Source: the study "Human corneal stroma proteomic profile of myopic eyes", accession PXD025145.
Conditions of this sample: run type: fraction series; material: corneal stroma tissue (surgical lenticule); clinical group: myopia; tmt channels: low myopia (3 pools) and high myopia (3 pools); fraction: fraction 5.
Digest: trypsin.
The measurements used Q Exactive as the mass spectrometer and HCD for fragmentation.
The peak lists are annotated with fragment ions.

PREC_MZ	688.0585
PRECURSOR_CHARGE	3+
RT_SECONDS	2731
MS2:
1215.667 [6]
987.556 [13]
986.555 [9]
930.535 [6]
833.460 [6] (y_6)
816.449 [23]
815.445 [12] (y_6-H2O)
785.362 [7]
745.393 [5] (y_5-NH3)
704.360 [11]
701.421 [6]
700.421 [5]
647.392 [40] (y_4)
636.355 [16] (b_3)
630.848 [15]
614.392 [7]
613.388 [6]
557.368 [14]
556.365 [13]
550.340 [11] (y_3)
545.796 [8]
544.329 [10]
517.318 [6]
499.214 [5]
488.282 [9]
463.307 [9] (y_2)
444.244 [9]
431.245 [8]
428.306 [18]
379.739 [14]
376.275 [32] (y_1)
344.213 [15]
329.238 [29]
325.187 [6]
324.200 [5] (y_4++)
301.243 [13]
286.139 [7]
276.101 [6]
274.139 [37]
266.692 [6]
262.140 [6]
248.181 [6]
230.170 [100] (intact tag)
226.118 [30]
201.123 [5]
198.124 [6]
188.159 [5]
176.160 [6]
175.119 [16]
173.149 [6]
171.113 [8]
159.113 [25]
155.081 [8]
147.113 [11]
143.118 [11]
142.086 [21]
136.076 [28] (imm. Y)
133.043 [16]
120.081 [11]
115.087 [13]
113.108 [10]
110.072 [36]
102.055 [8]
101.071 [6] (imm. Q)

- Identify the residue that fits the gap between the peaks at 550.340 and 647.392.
  The observed gap, 97.052, agrees with the residue mass of proline (P), 97.053.

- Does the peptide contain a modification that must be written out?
  Yes; a TMT 6/10/11-plex tag on K3 and a TMT 6/10/11-plex tag on K15.

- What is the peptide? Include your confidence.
  DYK[TMT6plex]PQVGVIADPSSK[TMT6plex]
Estimated confidence: 99%

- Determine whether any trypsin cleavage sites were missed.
  Zero missed sites.